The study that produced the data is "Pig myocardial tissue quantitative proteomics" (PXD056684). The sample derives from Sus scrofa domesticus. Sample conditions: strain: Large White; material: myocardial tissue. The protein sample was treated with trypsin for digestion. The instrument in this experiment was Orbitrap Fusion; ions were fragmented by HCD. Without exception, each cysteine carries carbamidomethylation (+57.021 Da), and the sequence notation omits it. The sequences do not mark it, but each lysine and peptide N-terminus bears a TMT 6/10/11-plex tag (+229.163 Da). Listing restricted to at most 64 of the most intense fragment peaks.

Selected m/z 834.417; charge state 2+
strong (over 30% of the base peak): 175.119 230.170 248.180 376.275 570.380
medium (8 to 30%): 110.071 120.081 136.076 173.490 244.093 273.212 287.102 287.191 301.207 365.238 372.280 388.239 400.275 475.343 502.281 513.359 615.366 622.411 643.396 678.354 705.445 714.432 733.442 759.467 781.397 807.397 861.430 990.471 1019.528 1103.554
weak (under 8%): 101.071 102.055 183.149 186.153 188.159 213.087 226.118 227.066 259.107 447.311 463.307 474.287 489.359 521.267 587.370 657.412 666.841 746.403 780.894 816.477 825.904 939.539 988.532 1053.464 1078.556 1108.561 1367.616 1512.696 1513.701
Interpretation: ASNIMDELFQDR (0.99)
PTMs: only the fixed ones; Elemental formula: C68[13C]4H115N18[15N]O24S; Monoisotopic mass: 1666.8188 Da; Intensity explained: 40%; Bond coverage: 9 of 11; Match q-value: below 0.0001
Annotation: intact tag at 230.170, y1 at 175.119, F immonium at 120.081, y6 at 807.397, b6 at 861.430, b7 at 990.471, b3 at 502.281, b4 at 615.366, b1 at 301.207, y5 at 678.354, a1 at 273.212, b8 at 1103.554, b2 at 388.239, b5 at 746.403, a4 at 587.370, y8 at 1053.464, y11 at 1367.616, p-NH3^2+ at 825.904, E immonium at 102.055, Q immonium at 101.071, a3 at 474.287